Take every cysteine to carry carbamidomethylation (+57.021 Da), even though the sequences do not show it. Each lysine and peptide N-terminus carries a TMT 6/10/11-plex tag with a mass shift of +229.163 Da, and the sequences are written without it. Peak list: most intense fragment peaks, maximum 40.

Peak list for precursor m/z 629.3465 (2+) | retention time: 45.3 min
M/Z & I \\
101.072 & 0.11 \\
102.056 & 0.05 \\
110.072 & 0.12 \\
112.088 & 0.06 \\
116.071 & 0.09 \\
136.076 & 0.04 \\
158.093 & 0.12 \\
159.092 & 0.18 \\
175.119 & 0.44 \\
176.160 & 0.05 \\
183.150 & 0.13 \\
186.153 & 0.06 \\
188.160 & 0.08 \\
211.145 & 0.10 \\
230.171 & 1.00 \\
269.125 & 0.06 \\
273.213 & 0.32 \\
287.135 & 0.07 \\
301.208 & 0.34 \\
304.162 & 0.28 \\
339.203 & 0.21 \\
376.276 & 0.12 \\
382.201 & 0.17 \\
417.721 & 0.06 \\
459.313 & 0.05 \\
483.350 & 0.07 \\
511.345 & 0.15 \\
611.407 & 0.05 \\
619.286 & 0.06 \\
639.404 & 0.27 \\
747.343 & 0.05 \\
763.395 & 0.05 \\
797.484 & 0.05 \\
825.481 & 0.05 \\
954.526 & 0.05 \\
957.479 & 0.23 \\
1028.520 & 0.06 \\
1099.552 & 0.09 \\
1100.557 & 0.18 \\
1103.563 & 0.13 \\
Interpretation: APIQWEER (secure)
Mods: only the fixed ones | Chemical formula: C54[13C]4H89N14[15N]O16 | Theoretical neutral mass: 1256.6716 Da | Error: +5.4 ppm | Taxon: Mus musculus | Residues the ladder does not order: P2-I3
Interpreted peaks:
101.072 → imm(Q)
102.056 → imm(E)
112.088 → imm(R-NH3)
158.093 → y1-NH3
159.092 → imm(W)
175.119 → y1
183.150 → internal PI-CO
211.145 → internal PI
230.171 → tag ion
273.213 → a1
287.135 → y2-NH3
301.208 → b1
304.162 → y2
339.203 → internal PIQ
483.350 → a3
511.345 → b3
611.407 → a4
619.286 → y4
639.404 → b4
747.343 → y5
797.484 → a5
825.481 → b5
954.526 → b6
957.479 → y7

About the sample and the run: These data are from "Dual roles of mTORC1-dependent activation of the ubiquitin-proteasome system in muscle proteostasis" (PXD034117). Sample species: Mus musculus. Recorded for this sample: material: skeletal muscle. Proteolysis: trypsin. Which instrument? Q Exactive HF.